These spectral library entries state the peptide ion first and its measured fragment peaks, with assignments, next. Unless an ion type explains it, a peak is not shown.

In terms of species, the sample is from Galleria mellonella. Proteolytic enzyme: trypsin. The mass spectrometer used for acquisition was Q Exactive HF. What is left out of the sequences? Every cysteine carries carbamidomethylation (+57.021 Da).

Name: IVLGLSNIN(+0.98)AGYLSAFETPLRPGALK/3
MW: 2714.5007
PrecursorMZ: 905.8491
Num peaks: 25
202.083 15 internal-SN
213.160 100 b2
270.181 45 internal-VLG
284.198 28 internal-LGL
355.271 17 a4
383.266 44 b4
851.550 82 y8
860.476 25 y16++
895.994 27 y17++
952.595 45 y9
953.524 38 y18++
1010.055 16 y19++
1067.080 14 y20++
1081.641 45 y10
1110.593 46 y21++
1195.644 19 y23++
1228.707 53 y11
1252.193 23 y24++
1299.749 39 y12
1386.776 81 y13
1499.865 46 y14
1719.958 32 y16
1790.983 16 y17
1791.997 20 y17 isotope
1906.020 27 y18
Probability correct: 90%

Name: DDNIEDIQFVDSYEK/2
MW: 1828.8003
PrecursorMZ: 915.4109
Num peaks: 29
203.067 14 a2
230.078 10 internal-DN
231.062 46 b2
258.145 9 y2-H2O
276.158 13 y2
317.110 10 a3
327.094 15 b3-H2O
345.105 100 b3
357.177 11 internal-NIE
358.164 10 internal-IED
430.194 27 a4
439.219 12 y3
458.189 27 b4
504.248 7 internal-DIQF
526.251 55 y4
570.205 11 b5-NH3
641.278 55 y5
685.236 8 b6-NH3
702.260 9 b6
740.347 33 y6
887.417 52 y7
997.465 8 y8-H2O
998.456 31 y8-NH3
1015.471 38 y8
1128.556 27 y9
1243.590 44 y10
1354.630 13 y11-H2O
1372.629 65 y11
1485.715 7 y12
Probability correct: 99%